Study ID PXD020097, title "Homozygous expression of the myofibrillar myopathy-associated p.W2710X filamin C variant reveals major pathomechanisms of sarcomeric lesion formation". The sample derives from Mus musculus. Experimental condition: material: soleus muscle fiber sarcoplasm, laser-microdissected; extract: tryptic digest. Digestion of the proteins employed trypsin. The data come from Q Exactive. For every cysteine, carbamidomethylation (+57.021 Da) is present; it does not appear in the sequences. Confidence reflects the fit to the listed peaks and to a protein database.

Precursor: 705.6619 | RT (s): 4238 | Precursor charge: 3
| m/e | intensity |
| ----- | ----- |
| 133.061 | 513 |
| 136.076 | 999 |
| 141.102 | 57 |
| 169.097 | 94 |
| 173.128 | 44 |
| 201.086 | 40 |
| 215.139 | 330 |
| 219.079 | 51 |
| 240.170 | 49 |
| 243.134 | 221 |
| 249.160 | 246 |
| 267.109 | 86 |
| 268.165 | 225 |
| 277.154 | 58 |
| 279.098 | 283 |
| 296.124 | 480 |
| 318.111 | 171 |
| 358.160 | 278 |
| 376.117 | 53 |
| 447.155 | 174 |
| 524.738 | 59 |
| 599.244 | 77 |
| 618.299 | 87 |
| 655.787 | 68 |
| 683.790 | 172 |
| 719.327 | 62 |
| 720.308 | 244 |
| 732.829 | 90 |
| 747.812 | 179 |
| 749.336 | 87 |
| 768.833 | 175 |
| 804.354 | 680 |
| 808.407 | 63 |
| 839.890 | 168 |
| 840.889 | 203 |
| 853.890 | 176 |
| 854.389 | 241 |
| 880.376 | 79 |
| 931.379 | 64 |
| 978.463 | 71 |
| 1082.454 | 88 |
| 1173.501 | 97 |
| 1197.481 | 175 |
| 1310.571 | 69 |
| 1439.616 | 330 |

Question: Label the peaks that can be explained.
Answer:
133.061	y(1)
296.124	y(2)
243.134	b(2)
358.160	b(3)
1173.501	b(10)
1310.571	b(11)
655.787	b(11)++
1439.616	b(12)
720.308	b(12)++
768.833	b(13)++
804.354	b(14)++
853.890	b(15)++
279.098	y(2)-NH3
215.139	a(2)
141.102	int PA-CO
169.097	int PA
249.160	int LY-CO
267.109	int HE
268.165	int PAV
277.154	int LY
318.111	int DMA
376.117	int EDM
447.155	int EDMA
136.076	imm(Y)
854.389	b(15)++ iso1

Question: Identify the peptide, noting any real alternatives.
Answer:
1) IEDMAMMTHLHEPAVLYN (99%)

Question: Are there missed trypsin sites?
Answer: Missed cleavages: none.

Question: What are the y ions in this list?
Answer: y1 and y2.